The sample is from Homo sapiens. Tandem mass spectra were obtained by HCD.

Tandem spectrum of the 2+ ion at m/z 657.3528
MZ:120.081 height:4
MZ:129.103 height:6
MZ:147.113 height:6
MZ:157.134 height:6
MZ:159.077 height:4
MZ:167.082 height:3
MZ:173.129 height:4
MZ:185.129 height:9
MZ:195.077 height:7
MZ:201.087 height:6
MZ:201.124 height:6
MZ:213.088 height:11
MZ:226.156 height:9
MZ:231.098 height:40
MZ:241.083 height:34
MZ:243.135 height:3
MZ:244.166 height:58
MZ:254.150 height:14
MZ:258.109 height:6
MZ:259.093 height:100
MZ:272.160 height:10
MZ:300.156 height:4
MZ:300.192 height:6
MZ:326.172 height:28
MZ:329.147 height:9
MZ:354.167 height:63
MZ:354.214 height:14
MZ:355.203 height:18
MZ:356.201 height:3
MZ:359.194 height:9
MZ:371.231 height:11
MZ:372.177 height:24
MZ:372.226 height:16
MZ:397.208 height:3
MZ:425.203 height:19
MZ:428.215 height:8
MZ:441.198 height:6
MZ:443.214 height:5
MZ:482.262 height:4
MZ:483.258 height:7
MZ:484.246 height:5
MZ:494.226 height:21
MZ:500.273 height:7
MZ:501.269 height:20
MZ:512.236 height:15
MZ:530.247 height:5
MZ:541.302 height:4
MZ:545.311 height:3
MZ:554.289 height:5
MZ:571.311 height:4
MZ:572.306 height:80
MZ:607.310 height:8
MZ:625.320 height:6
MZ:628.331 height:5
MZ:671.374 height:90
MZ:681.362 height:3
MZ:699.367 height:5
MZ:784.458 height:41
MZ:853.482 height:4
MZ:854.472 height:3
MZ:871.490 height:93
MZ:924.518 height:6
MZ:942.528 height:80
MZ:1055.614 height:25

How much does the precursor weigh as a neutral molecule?
That works out to 1312.691 Da: (m/z − 1.00728) × 2.

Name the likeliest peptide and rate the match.
EEIASLVAEQPK (prob. 99%)

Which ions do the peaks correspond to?
* 129.103 = y1-H2O
* 147.113 = y1
* 157.134 = int. IA-CO
* 159.077 = int. AS
* 173.129 = int. SL-CO
* 185.129 = int. IA
* 201.087 = int. AE
* 201.124 = int. SL
* 226.156 = y2-H2O
* 231.098 = a2
* 241.083 = b2-H2O
* 243.135 = int. EI
* 244.166 = y2
* 254.150 = int. IAS-H2O
* 258.109 = int. EQ
* 259.093 = b2
* 272.160 = int. IAS
* 300.156 = int. VAE
* 300.192 = int. SLV
* 329.147 = int. AEQ
* 354.167 = b3-H2O
* 354.214 = y3-H2O
* 355.203 = y3-NH3
* 371.231 = int. ASLV
* 372.177 = b3
* 372.226 = y3
* 425.203 = b4-H2O
* 428.215 = int. VAEQ
* 443.214 = b4
* 483.258 = y4-H2O
* 484.246 = y4-NH3
* 501.269 = y4
* 512.236 = b5-H2O
* 530.247 = b5
* 572.306 = y5
* 625.320 = b6-H2O
* 671.374 = y6
* 784.458 = y7
* 853.482 = y8-H2O
* 854.472 = y8-NH3
* 871.490 = y8
* 924.518 = y9-H2O
* 942.528 = y9
* 1055.614 = y10